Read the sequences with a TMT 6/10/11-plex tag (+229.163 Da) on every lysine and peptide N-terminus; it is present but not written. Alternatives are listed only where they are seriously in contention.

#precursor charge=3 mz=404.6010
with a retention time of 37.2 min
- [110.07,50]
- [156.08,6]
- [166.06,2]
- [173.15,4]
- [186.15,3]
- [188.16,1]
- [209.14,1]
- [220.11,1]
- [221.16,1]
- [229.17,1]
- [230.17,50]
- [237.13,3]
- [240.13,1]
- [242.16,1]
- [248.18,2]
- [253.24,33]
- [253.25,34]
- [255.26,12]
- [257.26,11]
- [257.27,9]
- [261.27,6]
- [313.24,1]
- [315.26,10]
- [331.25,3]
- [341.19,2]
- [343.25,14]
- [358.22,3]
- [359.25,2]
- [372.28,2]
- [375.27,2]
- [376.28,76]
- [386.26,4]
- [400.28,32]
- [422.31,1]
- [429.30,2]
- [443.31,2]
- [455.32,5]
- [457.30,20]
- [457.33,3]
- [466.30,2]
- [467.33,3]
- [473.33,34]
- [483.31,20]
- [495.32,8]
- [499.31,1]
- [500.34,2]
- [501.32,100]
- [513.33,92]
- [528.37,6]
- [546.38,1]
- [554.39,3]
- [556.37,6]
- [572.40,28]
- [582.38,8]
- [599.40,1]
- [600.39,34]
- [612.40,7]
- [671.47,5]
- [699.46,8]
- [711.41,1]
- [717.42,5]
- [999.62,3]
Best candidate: LGTVVHK
Conf.: 0.99
Mods: only the fixed ones | Chemical formula: C50[13C]8H100N12[15N]2O13 | Theoretical neutral mass: 1210.7803 Da | Precursor mass error: +0.7 ppm | Observed mass: 1210.781 Da
What each peak is:
- [110.07,50] <Imm-H>
- [156.08,6] <?>
- [166.06,2] <?>
- [173.15,4] <?>
- [186.15,3] <?>
- [188.16,1] <?>
- [209.14,1] <int. VH-CO>
- [220.11,1] <?>
- [221.16,1] <?>
- [229.17,1] <?>
- [230.17,50] <tag ion>
- [237.13,3] <int. VH>
- [240.13,1] <?>
- [242.16,1] <?>
- [248.18,2] <?>
- [253.24,33] <?>
- [253.25,34] <?>
- [255.26,12] <?>
- [257.26,11] <?>
- [257.27,9] <?>
- [261.27,6] <?>
- [313.24,1] <?>
- [315.26,10] <a1>
- [331.25,3] <?>
- [341.19,2] <?>
- [343.25,14] <b1>
- [358.22,3] <?>
- [359.25,2] <y1-NH3>
- [372.28,2] <a2>
- [375.27,2] <?>
- [376.28,76] <y1>
- [386.26,4] <?>
- [400.28,32] <b2>
- [422.31,1] <?>
- [429.30,2] <?>
- [443.31,2] <?>
- [455.32,5] <?>
- [457.30,20] <?>
- [457.33,3] <?>
- [466.30,2] <?>
- [467.33,3] <?>
- [473.33,34] <a3>
- [483.31,20] <b3-H2O>
- [495.32,8] <y2-H2O>
- [499.31,1] <?>
- [500.34,2] <?>
- [501.32,100] <b3>
- [513.33,92] <y2>
- [528.37,6] <?>
- [546.38,1] <?>
- [554.39,3] <?>
- [556.37,6] <?>
- [572.40,28] <a4>
- [582.38,8] <b4-H2O>
- [599.40,1] <?>
- [600.39,34] <b4>
- [612.40,7] <y3>
- [671.47,5] <a5>
- [699.46,8] <b5>
- [711.41,1] <?>
- [717.42,5] <?>
- [999.62,3] <?>

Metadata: Organism: Lathyrus oleraceus subsp. oleraceus. Conditions of this sample: material: seed protein isolate. Cleaved with trypsin. Instrument | Q Exactive.